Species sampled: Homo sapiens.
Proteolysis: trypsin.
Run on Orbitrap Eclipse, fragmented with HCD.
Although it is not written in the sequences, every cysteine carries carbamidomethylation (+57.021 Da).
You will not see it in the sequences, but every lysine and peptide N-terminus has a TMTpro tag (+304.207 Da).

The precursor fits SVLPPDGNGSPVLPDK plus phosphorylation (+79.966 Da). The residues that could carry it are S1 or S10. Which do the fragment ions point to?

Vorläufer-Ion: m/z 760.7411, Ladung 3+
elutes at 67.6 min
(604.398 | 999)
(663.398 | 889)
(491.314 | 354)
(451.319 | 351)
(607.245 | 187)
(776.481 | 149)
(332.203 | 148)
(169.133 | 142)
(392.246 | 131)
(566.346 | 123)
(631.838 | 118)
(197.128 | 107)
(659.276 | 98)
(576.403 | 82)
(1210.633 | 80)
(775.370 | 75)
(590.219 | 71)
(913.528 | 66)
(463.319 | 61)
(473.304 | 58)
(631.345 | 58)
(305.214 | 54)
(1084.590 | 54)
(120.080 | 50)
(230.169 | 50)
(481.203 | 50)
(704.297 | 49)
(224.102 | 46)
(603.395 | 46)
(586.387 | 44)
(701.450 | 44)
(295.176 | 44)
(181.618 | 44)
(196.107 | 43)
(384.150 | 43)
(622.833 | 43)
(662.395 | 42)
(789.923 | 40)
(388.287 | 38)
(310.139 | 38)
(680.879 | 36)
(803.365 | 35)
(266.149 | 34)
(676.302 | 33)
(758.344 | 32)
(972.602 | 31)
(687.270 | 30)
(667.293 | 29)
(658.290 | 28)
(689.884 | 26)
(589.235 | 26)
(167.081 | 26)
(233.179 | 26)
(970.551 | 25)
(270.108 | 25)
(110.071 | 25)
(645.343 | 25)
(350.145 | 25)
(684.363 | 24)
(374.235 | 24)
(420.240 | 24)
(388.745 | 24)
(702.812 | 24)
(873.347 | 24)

The position is S10, as in SVLPPDGNGS[Phospho]PVLPDK. Take b1 at 392.246, b2 at 491.314 and b3 at 604.398: this evidence fits S10 and not S1.

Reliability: very strong
Ion assignments:
m/z 604.398: b3
m/z 663.398: y3
m/z 491.314: b2
m/z 451.319: y1
m/z 776.481: y4
m/z 332.203: y3 2+
m/z 169.133: PV-CO internal
m/z 392.246: b1
m/z 566.346: y2
m/z 197.128: PV internal
m/z 576.403: a3
m/z 1210.633: b10-H3PO4
m/z 913.528: b6
m/z 463.319: a2
m/z 473.304: b2-H2O
m/z 305.214: tag ion
m/z 1084.590: b8
m/z 481.203: PPDGN internal
m/z 586.387: b3-H2O
m/z 701.450: b4
m/z 384.150: PDGN internal
m/z 789.923: y13-H3PO4 2+
m/z 310.139: PPD internal
m/z 972.602: y6
m/z 970.551: b7
m/z 270.108: PDG internal
m/z 388.745: y4 2+